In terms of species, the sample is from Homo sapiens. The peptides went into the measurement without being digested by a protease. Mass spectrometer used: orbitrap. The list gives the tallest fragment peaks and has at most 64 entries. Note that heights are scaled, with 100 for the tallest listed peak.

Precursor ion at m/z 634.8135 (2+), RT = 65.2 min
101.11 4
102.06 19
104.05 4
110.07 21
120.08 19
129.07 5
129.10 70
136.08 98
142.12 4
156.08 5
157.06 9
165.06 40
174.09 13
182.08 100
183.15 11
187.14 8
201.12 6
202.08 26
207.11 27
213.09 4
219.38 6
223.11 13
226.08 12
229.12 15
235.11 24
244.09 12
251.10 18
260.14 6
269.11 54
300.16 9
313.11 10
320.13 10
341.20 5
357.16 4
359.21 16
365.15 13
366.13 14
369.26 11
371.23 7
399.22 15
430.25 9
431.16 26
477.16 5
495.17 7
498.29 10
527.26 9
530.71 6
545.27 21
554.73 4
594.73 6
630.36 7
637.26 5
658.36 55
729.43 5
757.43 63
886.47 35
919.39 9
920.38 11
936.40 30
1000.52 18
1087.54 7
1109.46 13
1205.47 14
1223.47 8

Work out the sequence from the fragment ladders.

At charge 2+, a precursor m/z of 634.8135 gives a neutral mass of 1267.612 Da.

b series from the N-terminal end, starting value H+ (1.007):
b2 260.14: +259.13 = a gap that may be K + M (this step gives no order)
b3 359.21: +99.07 = V
b4 430.25: +71.04 = A
b5 545.27: +115.02 = D
b6 658.36: +113.09 = L/I
b7 757.43: +99.07 = V
b8 886.47: +129.04 = E
b9 1000.52: +114.05 = N
b10 1087.54: +87.02 = S
From the last b ion up to MH+ less water: 163.07 = Y

From these steps alone: [259.13]VADLVENSY. L is written for L/I.

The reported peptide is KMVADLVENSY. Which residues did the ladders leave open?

259.13 Da is KM, whose residues add up to 259.135.
Total: 1267.612 Da calculated, 1267.612 Da from the precursor.

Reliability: secure
What each peak is:
- 101.11: a1
- 102.06: E immonium
- 104.05: M immonium
- 136.08: Y immonium
- 174.09: int. NS-28
- 182.08: y1
- 201.12: int. DL-28
- 202.08: int. NS
- 226.08: int. EN-18
- 229.12: int. DL
- 244.09: int. EN
- 251.10: y2-18
- 260.14: b2
- 269.11: y2
- 300.16: int. ADL
- 341.20: b3-18
- 359.21: b3
- 365.15: y3-18
- 366.13: y3-17
- 399.22: int. VADL
- 430.25: b4
- 495.17: y4-17
- 545.27: b5
- 630.36: a6
- 658.36: b6
- 729.43: a7
- 757.43: b7
- 886.47: b8
- 1000.52: b9
- 1087.54: b10